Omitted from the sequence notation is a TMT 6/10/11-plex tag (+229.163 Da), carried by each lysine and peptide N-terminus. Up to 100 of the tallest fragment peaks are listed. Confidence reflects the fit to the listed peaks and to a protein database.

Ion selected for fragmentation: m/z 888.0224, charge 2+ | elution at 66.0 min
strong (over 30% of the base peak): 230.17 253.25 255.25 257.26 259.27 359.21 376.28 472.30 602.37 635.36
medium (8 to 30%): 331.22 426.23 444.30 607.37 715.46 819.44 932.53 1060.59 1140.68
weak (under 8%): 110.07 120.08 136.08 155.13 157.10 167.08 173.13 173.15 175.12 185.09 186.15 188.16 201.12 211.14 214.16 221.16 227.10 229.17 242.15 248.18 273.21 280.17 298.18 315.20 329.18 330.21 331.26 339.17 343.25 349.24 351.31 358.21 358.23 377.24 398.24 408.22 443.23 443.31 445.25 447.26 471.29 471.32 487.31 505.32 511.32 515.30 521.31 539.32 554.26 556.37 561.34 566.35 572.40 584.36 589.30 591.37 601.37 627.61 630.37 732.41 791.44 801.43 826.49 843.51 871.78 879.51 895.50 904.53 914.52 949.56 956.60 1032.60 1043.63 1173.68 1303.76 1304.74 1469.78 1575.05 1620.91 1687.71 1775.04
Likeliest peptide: ELYPSLQLPEK
Certainty: 99%
Mods: only the fixed ones | Monoisotopic mass: 1774.0282 Da | Intensity explained: 63% | Bond coverage: 10 of 10 | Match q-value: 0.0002 | From protein: NAD-dependent epimerase/dehydratase domain-containing protein (KIW84_010005, A0A9D5B967) | Location: 268-278 | Observed mass: 1774.030 Da | Residues whose order the peaks leave open: none
Peak labels: 376.28 -> y1 | 505.32 -> y2 | 602.37 -> y3 | 715.46 -> y4 | 843.51 -> y5 | 956.60 -> y6 | 1043.63 -> y7 | 1140.68 -> y8 | 1303.76 -> y9 | 359.21 -> b1 | 472.30 -> b2 | 635.36 -> b3 | 732.41 -> b4 | 819.44 -> b5 | 932.53 -> b6 | 1060.59 -> b7 | 1173.68 -> b8 | 487.31 -> y2-H2O | 584.36 -> y3-H2O | 826.49 -> y5-NH3 | 801.43 -> b5-H2O | 914.52 -> b6-H2O | 331.22 -> a1 | 444.30 -> a2 | 607.37 -> a3 | 791.44 -> a5 | 904.53 -> a6 | 879.51 -> precursor-NH3++ | 1775.04 -> precursor | 157.10 -> internal PS-CO | 167.08 -> internal PS-H2O | 173.13 -> internal SL-CO | 185.09 -> internal PS | 201.12 -> internal SL | 211.14 -> internal LP | 214.16 -> internal LQ-CO | 227.10 -> internal PE | 242.15 -> internal LQ | 280.17 -> internal PSL-H2O | 298.18 -> internal PSL | 329.18 -> internal SLQ | 426.23 -> internal PSLQ | 539.32 -> internal PSLQL | 136.08 -> imm. Y | 230.17 -> whole tag

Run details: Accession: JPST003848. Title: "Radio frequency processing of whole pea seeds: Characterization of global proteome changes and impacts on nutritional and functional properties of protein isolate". Sample origin: Lathyrus oleraceus subsp. oleraceus. Protein isolate from pea seeds, TMT labelling, fractionation into 8 fractions per plex, LC-MS/MS on Q Exactive. Sample conditions: material: seed protein isolate. Proteins were cut into peptides with trypsin. Measurements were performed with Q Exactive as the instrument.